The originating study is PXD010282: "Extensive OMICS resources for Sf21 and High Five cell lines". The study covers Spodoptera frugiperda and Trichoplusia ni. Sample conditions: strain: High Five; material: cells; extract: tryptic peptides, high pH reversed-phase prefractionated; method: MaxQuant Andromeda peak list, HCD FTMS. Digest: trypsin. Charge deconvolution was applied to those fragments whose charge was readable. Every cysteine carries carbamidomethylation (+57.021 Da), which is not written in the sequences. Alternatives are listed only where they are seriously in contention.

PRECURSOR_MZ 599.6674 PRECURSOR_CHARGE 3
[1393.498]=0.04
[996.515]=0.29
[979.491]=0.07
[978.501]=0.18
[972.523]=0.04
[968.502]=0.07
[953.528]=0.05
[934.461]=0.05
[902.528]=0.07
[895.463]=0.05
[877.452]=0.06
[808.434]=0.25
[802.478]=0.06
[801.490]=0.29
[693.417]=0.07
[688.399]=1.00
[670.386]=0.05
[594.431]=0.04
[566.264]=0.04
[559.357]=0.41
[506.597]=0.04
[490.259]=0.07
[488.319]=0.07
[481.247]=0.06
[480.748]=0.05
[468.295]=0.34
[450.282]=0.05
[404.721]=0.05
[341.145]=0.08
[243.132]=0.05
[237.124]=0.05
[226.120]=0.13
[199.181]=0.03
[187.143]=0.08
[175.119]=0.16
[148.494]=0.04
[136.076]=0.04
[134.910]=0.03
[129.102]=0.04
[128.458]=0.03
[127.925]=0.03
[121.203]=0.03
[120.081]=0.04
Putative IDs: {"RPLTPQDSTIEATLVR": 0.99}
Elemental formula: C77H133N23O26; Share of listed intensity explained: 79%; Bond coverage: 9 of 15; Measured neutral mass: 1795.980 Da; Order not fixed by the main ion series: R1-T4, P5-Q6, T13-V15
Assigned peaks: y6 = 688.399, y5 = 559.357, b4 = 468.295, b9 = 996.515, y7 = 801.490, b7 = 808.434, b9-H2O = 978.501, y1 = 175.119, PQ internal = 226.120, PQD internal = 341.145, y4 = 488.319, b9-NH3 = 979.491, y8 = 902.528, b6 = 693.417, b8-H2O = 877.452, b8 = 895.463, b4-H2O = 450.282, IE internal = 243.132, b7(2+) = 404.721, y6-H2O = 670.386, y9-NH3 = 972.523